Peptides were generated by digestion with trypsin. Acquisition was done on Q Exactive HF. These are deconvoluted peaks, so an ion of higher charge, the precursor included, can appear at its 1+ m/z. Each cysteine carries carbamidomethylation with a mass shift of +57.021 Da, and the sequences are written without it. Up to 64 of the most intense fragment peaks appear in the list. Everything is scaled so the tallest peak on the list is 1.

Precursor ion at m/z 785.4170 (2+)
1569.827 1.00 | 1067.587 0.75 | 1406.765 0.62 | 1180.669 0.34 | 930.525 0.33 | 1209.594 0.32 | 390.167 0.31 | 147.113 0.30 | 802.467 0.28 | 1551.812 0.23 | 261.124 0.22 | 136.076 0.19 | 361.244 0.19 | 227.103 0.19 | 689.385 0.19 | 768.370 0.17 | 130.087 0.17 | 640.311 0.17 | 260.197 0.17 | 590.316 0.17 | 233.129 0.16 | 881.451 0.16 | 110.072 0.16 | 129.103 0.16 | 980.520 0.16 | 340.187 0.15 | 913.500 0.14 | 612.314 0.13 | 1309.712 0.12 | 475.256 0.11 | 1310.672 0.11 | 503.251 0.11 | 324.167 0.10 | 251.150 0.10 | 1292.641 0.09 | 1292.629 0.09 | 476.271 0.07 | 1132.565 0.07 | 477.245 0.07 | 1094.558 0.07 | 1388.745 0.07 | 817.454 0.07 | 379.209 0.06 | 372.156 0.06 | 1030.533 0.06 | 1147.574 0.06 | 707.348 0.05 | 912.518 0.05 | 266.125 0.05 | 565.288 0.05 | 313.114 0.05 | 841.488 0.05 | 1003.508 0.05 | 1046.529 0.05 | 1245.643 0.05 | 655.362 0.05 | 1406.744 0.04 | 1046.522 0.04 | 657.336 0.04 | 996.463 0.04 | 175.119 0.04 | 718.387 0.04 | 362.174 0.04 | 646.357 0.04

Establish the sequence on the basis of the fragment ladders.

The precursor at m/z 785.4170 with charge 2+ has a neutral mass of 1568.819 Da.

Start at 19.018 (water plus a proton) and follow the y series from the C-terminus:
y1 147.113: +128.095 = K
y2 260.197: +113.084 = L/I
y3 361.244: +101.047 = T
y4 476.271: +115.027 = D
y5 590.316: +114.045 = N
y6 689.385: +99.069 = V
y7 802.467: +113.082 = L/I
y8 930.525: +128.058 = Q
y9 1067.587: +137.062 = H
y10 1180.669: +113.082 = L/I
y11 1309.712: +129.043 = E
y12 1406.765: +97.053 = P
From: last y ion; to: whole peptide (MH+); difference: 163.06 = Y

b ions read from the N-terminal end; the starting point is a proton (1.007):
b2 261.124: +260.117 = tentatively L/I + M(+15.99), or P + Y, order unknown
b3 390.167: +129.043 = E
b4 503.251: +113.084 = L/I
b5 640.311: +137.060 = H
b6 768.370: +128.059 = Q
b7 881.451: +113.081 = L/I
b8 980.520: +99.069 = V
b9 1094.558: +114.038 = N
b10 1209.594: +115.036 = D
Difference between MH+ less water and the last b ion: 342.22 = an unresolved gap

The peptide in the match is YPELHQLVNDTLK, at 1568.820 Da by calculation. The masses do not tell L from I, so that choice is not read from the ladders.

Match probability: 99%
Matched peaks: 1569.827: precursor; 1067.587: y9; 1406.765: y12; 1180.669: y10; 930.525: y8; 1209.594: b10; 390.167: b3; 147.113: y1; 802.467: y7; 261.124: b2; 136.076: imm(Y); 361.244: y3; 227.103: int PE; 689.385: y6; 768.370: b6; 130.087: y1-NH3; 640.311: b5; 260.197: y2; 590.316: y5; 233.129: a2; 881.451: b7; 110.072: imm(H); 129.103: y1-H2O; 980.520: b8; 340.187: int PEL; 913.500: y8-NH3; 612.314: a5; 1309.712: y11; 475.256: a4; 503.251: b4; 251.150: int LH; 1292.629: b11-H2O; 476.271: y4; 477.245: int PELH; 1094.558: b9; 1388.745: y12-H2O; 379.209: int LHQ; 372.156: b3-H2O; 912.518: y8-H2O; 266.125: int HQ; 655.362: y11 2+; 718.387: int PELHQL; 362.174: a3; 646.357: y11-H2O 2+